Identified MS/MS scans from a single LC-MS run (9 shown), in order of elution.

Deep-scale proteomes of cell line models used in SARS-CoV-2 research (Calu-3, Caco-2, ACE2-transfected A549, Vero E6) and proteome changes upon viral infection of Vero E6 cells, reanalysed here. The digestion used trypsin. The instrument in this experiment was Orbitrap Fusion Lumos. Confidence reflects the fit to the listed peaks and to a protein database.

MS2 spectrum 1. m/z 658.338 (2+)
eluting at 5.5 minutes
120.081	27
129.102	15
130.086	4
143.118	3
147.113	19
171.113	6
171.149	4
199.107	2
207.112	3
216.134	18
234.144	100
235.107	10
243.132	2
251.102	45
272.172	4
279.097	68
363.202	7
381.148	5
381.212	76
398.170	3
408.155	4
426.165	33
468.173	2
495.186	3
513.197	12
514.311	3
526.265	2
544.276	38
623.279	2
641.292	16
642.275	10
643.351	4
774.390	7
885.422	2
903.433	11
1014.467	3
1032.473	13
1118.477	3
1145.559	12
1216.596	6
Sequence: VALEEMENKPR (confidence 90%)
Interpreted peaks: y(8)+ = 1032.473, y(9)+ = 1145.559, y(7)+ = 903.433, y(6)+ = 774.390, b(2)+ = 171.113, y(10)+ = 1216.596, y(5)+ = 643.351, y(2)+ = 272.172, y(8)-H2O+ = 1014.467, y(4)+ = 514.311, a(2)+ = 143.118, y(7)-H2O+ = 885.422

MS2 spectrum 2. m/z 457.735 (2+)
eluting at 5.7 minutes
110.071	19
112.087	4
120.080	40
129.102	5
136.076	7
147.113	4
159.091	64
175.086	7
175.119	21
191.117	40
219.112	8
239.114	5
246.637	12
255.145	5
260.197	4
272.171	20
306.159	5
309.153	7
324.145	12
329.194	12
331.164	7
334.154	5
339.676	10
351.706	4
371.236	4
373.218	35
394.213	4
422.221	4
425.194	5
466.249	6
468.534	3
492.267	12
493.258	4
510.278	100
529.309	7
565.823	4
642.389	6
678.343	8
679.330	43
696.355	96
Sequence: AFWHTPR (confidence 99%)
Interpreted peaks: y(4)+ = 510.278, y(5)+ = 696.355, immonium W = 159.091, y(5)-NH3+ = 679.330, immonium F = 120.080, a(2)+ = 191.117, y(3)+ = 373.218, y(1)+ = 175.119, y(2)+ = 272.171, immonium H = 110.071, int. WH = 324.145, y(4)-H2O++ = 246.637, y(4)-H2O+ = 492.267, y(5)-H2O++ = 339.676, y(5)-H2O+ = 678.343, b(2)+ = 219.112, int. WHT = 425.194, y(2)-NH3+ = 255.145, int. FW-CO = 306.159, int. HT = 239.114, int. FW = 334.154, immonium R-NH3 = 112.087

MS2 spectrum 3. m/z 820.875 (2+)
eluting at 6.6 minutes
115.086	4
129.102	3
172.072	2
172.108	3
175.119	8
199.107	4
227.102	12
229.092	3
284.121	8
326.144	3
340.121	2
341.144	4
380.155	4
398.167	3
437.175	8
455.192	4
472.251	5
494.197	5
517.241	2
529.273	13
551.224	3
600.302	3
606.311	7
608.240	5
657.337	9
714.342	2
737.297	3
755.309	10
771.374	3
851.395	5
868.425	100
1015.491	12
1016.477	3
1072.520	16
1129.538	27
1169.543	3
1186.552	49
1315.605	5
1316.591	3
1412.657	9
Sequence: GGGGPEGGGFPNGAGPAER (confidence 99%)
Interpreted peaks: y(9)+ = 868.425, y(13)+ = 1186.552, y(12)+ = 1129.538, y(11)+ = 1072.520, y(5)+ = 529.273, int. PE = 227.102, y(10)+ = 1015.491, b(10)-H2O+ = 755.309, y(15)+ = 1412.657, y(7)+ = 657.337, y(1)+ = 175.119, b(6)-H2O+ = 437.175, y(4)+ = 472.251, y(9)-NH3+ = 851.395, b(7)-H2O+ = 494.197, y(14)+ = 1315.605, b(9)-H2O+ = 608.240, int. GGPE = 341.144, int. PE-CO = 199.107, b(6)+ = 455.192, b(5)+ = 326.144, y(8)+ = 771.374, b(8)-H2O+ = 551.224, b(4)+ = 229.092, y(13)-NH3+ = 1169.543, int. PEGGG = 398.167, y(6)+ = 600.302, b(3)+ = 172.072

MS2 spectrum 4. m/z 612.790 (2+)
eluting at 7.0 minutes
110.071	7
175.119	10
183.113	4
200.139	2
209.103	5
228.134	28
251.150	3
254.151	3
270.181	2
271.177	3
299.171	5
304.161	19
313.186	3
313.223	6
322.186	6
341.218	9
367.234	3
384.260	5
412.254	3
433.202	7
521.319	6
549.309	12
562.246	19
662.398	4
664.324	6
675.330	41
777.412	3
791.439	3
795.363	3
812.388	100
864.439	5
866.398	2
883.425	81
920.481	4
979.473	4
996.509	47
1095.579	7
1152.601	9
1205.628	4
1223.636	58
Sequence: GSTDSLDSLSSR (confidence 90%)
Interpreted peaks: y(5)+ = 549.309, y(1)+ = 175.119, y(6)+ = 664.324, y(8)+ = 864.439, y(9)+ = 979.473, y(7)+ = 777.412

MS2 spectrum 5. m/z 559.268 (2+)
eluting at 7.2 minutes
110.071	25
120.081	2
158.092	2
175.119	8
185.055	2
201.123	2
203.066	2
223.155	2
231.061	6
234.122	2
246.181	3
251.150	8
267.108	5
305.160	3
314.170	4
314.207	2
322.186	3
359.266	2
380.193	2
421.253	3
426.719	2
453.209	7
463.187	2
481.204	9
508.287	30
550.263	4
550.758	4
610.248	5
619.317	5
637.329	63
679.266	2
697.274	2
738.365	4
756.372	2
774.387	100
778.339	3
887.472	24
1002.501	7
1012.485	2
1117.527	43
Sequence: DDLHESVFR (confidence 99%)
Interpreted peaks: y(6)+ = 774.387, y(5)+ = 637.329, parent+ = 1117.527, y(4)+ = 508.287, immonium H = 110.071, y(7)+ = 887.472, b(4)+ = 481.204, y(1)+ = 175.119, int. LH = 251.150, a(4)+ = 453.209, y(8)+ = 1002.501, b(2)+ = 231.061, int. HE = 267.108, y(5)-H2O+ = 619.317, b(5)+ = 610.248, parent-H2O++ = 550.263, parent-NH3++ = 550.758, y(2)-NH3+ = 305.160, y(3)+ = 421.253, b(7)-H2O+ = 778.339, y(2)+ = 322.186, y(6)-H2O+ = 756.372, a(2)+ = 203.066, b(6)+ = 697.274, immonium F = 120.081, b(4)-H2O+ = 463.187, b(6)-H2O+ = 679.266, y(1)-NH3+ = 158.092, int. LH-CO = 223.155, int. LHE = 380.193

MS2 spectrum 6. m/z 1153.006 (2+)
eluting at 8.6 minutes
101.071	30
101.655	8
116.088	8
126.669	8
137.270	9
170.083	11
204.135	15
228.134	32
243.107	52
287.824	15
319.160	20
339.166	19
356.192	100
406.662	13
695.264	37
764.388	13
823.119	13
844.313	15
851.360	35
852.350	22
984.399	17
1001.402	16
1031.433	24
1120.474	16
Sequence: INQISLDESGEHMGVC[Carbamidomethyl]SEDGK (confidence 90%)
Interpreted peaks: b(3)+ = 356.192, int. NQ = 243.107, y(6)+ = 695.264, y(8)+ = 851.360, b(2)+ = 228.134, immonium Q = 101.071, y(3)+ = 319.160, b(3)-NH3+ = 339.166, y(2)+ = 204.135

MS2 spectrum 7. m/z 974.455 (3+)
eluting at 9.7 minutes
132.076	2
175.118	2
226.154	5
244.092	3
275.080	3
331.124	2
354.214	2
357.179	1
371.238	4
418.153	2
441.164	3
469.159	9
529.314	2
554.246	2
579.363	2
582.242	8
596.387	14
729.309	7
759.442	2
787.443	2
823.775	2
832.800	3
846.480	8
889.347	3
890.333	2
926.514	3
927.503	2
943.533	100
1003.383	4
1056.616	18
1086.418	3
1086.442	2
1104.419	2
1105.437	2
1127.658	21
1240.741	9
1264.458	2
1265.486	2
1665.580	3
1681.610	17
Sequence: NC[Carbamidomethyl]GHIFC[Carbamidomethyl]NTC[Carbamidomethyl]SSNELALPSYPKPVR (confidence 99%)
Interpreted peaks: y(8)+ = 943.533, y(10)+ = 1127.658, y(9)+ = 1056.616, b(14)+ = 1681.610, y(5)+ = 596.387, b(4)+ = 469.159, y(11)+ = 1240.741, y(7)+ = 846.480, b(5)+ = 582.242, b(6)+ = 729.309, int. PK = 226.154, b(8)+ = 1003.383, y(3)+ = 371.238, b(2)+ = 275.080, b(9)-H2O+ = 1086.418, a(4)+ = 441.164, y(8)-NH3+ = 926.514, b(7)+ = 889.347, b(14)-NH3++ = 832.800, int. NE = 244.092, a(5)+ = 554.246, y(1)+ = 175.118, y(3)-NH3+ = 354.214, int. SSNE = 418.153, b(9)+ = 1104.419, b(10)+ = 1264.458, y(5)-NH3+ = 579.363, y(6)+ = 759.442, int. SNE = 331.124

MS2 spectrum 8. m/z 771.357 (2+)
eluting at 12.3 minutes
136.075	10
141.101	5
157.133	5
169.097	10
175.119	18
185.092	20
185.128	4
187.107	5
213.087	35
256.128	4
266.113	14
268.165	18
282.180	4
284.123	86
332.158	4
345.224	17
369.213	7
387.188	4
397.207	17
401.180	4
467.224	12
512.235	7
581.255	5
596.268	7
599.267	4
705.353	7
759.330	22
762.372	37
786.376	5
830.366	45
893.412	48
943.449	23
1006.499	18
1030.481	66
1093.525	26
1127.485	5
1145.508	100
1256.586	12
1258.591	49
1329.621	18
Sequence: DPALDSLAYEYER (confidence 99%)
Interpreted peaks: y(9)+ = 1145.508, b(3)+ = 284.123, y(8)+ = 1030.481, y(10)+ = 1258.591, y(6)+ = 830.366, b(2)+ = 213.087, y(7)+ = 943.449, y(5)+ = 759.330, a(2)+ = 185.092, y(11)+ = 1329.621, y(1)+ = 175.119, b(4)+ = 397.207, b(3)-H2O+ = 266.113, y(3)+ = 467.224, int. PA = 169.097, immonium Y = 136.075, y(4)+ = 596.268, b(5)+ = 512.235, a(4)+ = 369.213, int. PA-CO = 141.101, b(6)-H2O+ = 581.255, int. AL-CO = 157.133, int. AL = 185.128, b(6)+ = 599.267, int. PAL = 282.180, a(3)+ = 256.128, int. ALDS = 387.188

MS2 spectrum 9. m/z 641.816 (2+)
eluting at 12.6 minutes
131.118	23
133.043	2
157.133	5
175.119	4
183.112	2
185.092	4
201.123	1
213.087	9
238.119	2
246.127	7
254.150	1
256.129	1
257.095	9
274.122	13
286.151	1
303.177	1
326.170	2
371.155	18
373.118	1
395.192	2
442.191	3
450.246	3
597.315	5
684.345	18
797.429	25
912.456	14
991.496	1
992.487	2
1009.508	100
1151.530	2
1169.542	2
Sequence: LC[Carbamidomethyl]PDISFFQR (confidence 99%)
Interpreted peaks: y(8)+ = 1009.508, y(6)+ = 797.429, y(5)+ = 684.345, y(7)+ = 912.456, b(2)+ = 274.122, int. PD = 213.087, a(2)+ = 246.127, y(4)+ = 597.315, int. PD-CO = 185.092, y(1)+ = 175.119, y(3)+ = 450.246, int. PDI = 326.170, y(9)-H2O+ = 1151.530, y(8)-NH3+ = 992.487, y(9)+ = 1169.542, immonium C(cam) = 133.043, int. IS-H2O = 183.112, int. C[Carbamidomethyl]PD = 373.118, y(2)+ = 303.177, y(2)-NH3+ = 286.151, int. IS = 201.123, y(8)-H2O+ = 991.496